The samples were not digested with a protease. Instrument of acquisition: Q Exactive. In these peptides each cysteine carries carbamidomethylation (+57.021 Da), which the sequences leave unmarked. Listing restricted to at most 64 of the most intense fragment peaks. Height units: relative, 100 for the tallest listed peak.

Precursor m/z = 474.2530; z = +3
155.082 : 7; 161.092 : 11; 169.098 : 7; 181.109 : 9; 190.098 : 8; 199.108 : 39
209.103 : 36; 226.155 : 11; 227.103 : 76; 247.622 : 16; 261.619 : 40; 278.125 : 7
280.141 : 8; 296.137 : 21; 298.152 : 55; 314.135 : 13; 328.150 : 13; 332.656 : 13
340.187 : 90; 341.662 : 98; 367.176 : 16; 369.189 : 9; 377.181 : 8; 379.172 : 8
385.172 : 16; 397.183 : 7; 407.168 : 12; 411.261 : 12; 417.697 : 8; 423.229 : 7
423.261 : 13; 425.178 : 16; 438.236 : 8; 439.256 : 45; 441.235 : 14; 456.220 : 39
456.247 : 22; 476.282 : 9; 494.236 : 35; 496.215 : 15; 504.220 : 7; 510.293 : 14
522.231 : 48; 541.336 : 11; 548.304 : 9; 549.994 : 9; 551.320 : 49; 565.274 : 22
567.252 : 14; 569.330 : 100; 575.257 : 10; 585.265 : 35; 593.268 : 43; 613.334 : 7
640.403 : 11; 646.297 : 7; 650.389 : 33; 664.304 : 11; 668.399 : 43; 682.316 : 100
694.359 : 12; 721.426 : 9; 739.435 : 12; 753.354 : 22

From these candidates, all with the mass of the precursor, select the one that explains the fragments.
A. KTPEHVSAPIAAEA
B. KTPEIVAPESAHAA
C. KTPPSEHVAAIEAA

B, sequence KTPEIVAPESAHAA. Matched b and y ion counts: 1 for A, 13 for B and 1 for C.

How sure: secure
Peak identities: 161.092 = y2 +AA | 298.152 = y3 +H | 369.189 = y4 +A | 456.220 = y5 +S | 585.265 = y6 +E | 682.316 = y7 +P | 341.662 = y7^2 | 753.354 = y8 +A | 377.181 = y8^2 | 456.247 = b4 | 569.330 = b5 +I | 668.399 = b6 +V | 739.435 = b7 +A | 280.141 = y3-H2O | 567.252 = y6-H2O | 664.304 = y7-H2O | 332.656 = y7-H2O^2 | 438.236 = b4-H2O | 551.320 = b5-H2O | 650.389 = b6-H2O | 721.426 = b7-H2O | 541.336 = a5 | 640.403 = a6 | 169.098 = internal AP | 181.109 = internal AH-CO | 199.108 = internal TP | 209.103 = internal AH | 227.103 = internal PE | 278.125 = internal SAH-H2O | 296.137 = internal SAH | 314.135 = internal PES | 328.150 = internal TPE | 340.187 = internal PEI | 367.176 = internal SAHA | 385.172 = internal APES | 425.178 = internal ESAH | 439.256 = internal PEIV | 441.235 = internal TPEI | 510.293 = internal PEIVA | 522.231 = internal PESAH | 593.268 = internal PESAHA